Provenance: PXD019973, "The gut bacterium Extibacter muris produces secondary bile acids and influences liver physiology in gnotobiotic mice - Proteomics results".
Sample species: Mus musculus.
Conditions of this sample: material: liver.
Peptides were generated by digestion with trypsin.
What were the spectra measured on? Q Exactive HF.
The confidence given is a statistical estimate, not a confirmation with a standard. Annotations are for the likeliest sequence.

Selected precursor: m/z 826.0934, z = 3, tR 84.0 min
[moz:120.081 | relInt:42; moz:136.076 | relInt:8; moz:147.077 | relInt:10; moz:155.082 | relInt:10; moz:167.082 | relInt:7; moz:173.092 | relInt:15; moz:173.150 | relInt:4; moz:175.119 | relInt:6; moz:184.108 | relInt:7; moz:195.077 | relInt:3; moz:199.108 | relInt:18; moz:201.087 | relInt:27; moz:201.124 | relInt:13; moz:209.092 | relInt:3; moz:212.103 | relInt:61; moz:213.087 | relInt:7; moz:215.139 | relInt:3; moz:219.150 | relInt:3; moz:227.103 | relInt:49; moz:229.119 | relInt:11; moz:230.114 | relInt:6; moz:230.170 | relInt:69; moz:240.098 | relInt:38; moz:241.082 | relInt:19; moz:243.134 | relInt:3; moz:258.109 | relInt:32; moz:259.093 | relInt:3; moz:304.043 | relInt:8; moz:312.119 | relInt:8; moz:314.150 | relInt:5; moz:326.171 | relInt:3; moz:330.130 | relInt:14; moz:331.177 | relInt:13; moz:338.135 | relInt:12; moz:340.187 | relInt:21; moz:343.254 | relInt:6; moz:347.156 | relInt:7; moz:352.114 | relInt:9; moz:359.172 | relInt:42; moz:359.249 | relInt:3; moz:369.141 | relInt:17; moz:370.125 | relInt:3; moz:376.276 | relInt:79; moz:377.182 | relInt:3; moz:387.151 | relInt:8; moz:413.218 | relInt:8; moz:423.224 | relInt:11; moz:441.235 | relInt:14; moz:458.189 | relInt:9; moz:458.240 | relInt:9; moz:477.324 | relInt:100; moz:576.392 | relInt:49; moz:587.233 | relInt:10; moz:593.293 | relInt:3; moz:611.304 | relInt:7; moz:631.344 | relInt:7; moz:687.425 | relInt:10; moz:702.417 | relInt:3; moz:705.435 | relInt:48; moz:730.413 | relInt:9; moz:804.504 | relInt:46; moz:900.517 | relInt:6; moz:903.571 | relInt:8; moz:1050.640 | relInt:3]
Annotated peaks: imm(F) = 120.08 | a2 = 173.09 | internal-PN-CO = 184.11 | internal-TP = 199.11 | b2 = 201.09 | internal-VT = 201.12 | internal-EP-H2O = 209.09 | internal-PN = 212.10 | internal-LT = 215.14 | internal-EP = 227.10 | internal-VE = 229.12 | internal-EQ-CO = 230.11 | intact tag = 230.17 | internal-EQ-H2O = 240.10 | internal-EE-H2O = 241.08 | internal-EL = 243.13 | internal-EQ = 258.11 | internal-EE = 259.09 | b3-H2O = 312.12 | b3 = 330.13 | internal-PEL = 340.19 | internal-PNF = 359.17 | y1-NH3 = 359.25 | internal-EEQ-H2O = 369.14 | y1 = 376.28 | internal-EEQ = 387.15 | internal-PELT = 441.24 | b4 = 458.19 | internal-PNFV = 458.24 | y2 = 477.32 | y3 = 576.39 | b5 = 587.23 | y4-H2O = 687.43 | y4 = 705.44 | y5 = 804.50 | y6 = 903.57 | y7 = 1050.64
Suggested sequence: AEEQEPELTSTPNFVVEVTK(+229.16)
How sure: 99%
Lower-ranked matches: n/a
Formula: C106[13C]4H175N24[15N]O39; Calculated monoisotopic mass: 2475.2584 Da; Mass error: +0.0 ppm; Matched intensity: 84%; From protein: Complement component 1 Q subcomponent-binding protein, mitochondrial (C1qbp, Q8R5L1); Protein positions: 153-172; Precursor neutral mass: 2475.258 Da